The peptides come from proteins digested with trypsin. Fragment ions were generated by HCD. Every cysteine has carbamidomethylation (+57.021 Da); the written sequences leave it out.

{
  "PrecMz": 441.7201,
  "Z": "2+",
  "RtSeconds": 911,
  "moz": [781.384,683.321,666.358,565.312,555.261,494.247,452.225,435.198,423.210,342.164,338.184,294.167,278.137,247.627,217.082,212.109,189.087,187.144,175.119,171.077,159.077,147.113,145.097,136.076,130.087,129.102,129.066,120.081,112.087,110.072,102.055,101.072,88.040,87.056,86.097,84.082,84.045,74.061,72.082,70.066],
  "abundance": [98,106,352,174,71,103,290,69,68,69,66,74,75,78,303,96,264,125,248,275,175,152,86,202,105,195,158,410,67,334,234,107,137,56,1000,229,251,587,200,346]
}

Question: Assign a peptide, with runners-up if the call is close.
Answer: TDTINYR
Confidence in the match: 99%

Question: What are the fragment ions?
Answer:
m/z 175.119: y1
m/z 338.184: y2
m/z 452.225: y3
m/z 565.312: y4
m/z 666.358: y5
m/z 781.384: y6
m/z 217.082: b2
m/z 435.198: y3-NH3
m/z 74.061: a1
m/z 189.087: a2
m/z 86.097: L/I immonium
m/z 87.056: N immonium
m/z 88.040: D immonium
m/z 112.087: R-NH3 immonium
m/z 136.076: Y immonium
Probable second peptide in the scan: RHEAFESDLGAHQDR (4+, m/z 442.71): b2 294.167, b3 423.210, b4 494.247, y4 555.261, y6 683.321